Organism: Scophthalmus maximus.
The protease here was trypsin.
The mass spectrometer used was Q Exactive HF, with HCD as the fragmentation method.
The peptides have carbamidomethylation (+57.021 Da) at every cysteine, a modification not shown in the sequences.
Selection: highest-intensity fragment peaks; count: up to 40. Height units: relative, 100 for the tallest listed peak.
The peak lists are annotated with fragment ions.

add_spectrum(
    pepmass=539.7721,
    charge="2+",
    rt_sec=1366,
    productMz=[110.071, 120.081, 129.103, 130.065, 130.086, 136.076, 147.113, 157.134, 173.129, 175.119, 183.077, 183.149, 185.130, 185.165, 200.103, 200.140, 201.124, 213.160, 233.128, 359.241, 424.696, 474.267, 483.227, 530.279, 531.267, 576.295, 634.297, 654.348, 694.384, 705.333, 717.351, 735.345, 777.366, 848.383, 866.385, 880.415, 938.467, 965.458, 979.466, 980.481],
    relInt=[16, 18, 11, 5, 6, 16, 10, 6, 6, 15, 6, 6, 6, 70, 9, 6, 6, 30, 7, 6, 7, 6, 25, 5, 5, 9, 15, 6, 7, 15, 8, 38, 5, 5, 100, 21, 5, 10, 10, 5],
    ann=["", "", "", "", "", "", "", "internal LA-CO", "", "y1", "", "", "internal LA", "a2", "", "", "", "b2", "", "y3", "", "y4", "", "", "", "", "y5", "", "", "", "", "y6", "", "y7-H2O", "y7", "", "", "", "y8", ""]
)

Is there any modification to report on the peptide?
No, nothing to report.

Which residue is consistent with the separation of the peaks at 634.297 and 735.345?
The peaks are 101.048 apart, matching threonine (T) with residue mass 101.048.

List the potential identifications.
VIMTCDLAR 99%

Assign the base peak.
m/z: 866.385 | Ion: y7 | Description: the last 7 residues (MTCDLAR), charge 1+

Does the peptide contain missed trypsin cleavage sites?
Missed sites: 0.